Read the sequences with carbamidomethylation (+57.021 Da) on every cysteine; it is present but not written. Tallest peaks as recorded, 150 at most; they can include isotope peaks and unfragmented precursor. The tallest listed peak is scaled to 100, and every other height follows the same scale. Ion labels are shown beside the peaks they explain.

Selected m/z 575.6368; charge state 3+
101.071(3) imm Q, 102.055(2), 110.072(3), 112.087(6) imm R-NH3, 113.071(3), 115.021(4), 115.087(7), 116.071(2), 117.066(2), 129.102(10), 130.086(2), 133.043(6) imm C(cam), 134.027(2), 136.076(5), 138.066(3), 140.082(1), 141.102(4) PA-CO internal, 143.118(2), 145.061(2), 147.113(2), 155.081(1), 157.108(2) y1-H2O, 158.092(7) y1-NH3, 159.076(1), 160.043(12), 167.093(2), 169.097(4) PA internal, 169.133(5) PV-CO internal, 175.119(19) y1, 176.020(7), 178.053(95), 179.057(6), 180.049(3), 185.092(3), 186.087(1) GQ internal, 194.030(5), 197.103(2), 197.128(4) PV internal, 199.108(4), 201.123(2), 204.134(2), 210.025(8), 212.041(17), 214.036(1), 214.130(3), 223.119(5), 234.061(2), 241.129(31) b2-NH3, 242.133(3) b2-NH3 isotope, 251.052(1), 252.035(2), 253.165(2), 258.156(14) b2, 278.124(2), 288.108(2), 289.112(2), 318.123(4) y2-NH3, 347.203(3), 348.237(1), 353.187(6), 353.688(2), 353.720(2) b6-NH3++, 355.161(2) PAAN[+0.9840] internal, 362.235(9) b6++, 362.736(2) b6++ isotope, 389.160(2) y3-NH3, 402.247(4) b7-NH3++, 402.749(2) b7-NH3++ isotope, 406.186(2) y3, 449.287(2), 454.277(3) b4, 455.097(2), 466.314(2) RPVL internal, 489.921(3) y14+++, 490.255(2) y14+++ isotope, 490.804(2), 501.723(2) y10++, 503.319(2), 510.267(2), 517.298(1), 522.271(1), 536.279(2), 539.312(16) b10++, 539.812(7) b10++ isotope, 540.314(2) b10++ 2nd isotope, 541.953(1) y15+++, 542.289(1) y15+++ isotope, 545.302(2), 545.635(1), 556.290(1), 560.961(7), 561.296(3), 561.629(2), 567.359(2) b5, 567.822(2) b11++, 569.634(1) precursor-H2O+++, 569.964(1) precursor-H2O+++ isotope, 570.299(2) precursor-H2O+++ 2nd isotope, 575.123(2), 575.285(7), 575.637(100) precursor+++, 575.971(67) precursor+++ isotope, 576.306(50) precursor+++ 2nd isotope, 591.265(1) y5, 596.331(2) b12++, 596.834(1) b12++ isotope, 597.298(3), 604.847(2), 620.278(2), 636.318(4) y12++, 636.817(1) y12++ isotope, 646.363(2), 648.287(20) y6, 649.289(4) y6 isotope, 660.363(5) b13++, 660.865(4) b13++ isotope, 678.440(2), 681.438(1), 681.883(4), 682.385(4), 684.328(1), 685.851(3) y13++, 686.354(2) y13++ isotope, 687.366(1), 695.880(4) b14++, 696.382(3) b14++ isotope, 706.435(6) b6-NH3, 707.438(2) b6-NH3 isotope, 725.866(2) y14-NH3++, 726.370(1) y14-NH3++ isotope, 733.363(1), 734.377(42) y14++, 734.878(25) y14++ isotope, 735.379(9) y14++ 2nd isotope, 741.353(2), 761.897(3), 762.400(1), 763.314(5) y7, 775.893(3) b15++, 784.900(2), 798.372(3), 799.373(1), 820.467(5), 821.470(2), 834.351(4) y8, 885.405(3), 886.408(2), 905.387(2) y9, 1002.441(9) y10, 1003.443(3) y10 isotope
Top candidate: TRPVLRPAAN[+0.9840]GGQACR (0.99)
Molecular formula: C70H121N27O22S
Explained intensity: 63%
Bonds covered: 15 of 15
Precursor neutral mass: 1723.889 Da

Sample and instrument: This sample is of Macrostomum lignano origin. Conditions of this sample: strain: DV1; material: adhesive footprints. Protease: trypsin. Fragmentation by HCD; spectra measured on Q Exactive.